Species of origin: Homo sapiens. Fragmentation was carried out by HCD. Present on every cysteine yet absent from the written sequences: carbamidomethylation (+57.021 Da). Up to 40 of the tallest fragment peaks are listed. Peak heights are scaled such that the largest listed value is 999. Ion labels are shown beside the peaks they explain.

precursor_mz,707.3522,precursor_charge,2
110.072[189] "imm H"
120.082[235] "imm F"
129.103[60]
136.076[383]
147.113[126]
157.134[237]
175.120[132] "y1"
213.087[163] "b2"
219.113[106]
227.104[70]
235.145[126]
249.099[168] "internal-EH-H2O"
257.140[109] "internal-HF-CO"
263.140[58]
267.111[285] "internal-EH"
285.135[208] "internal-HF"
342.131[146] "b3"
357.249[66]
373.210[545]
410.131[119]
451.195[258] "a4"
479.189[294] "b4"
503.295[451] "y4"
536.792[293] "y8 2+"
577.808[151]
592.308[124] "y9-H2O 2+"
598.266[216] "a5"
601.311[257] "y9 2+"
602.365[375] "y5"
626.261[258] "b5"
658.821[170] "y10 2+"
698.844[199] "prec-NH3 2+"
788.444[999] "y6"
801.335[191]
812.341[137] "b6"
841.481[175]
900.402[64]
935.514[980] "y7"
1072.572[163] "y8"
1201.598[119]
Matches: {"PDEHFWVTLNR": "near certain, 99%"}
Mods: none; Chemical formula: C65H92N18O18; Calculated mass: 1412.6837 Da; Intensity explained: 72%; Bond coverage: 8 of 10; Protein: N-acetyllactosaminide beta-1,6-N-acetylglucosaminyl-transferase (GCNT2, Q8N0V5); Location: 296-306; Protein's organism: Homo sapiens; Observed mass: 1412.690 Da; Order taken from the database: T8-N10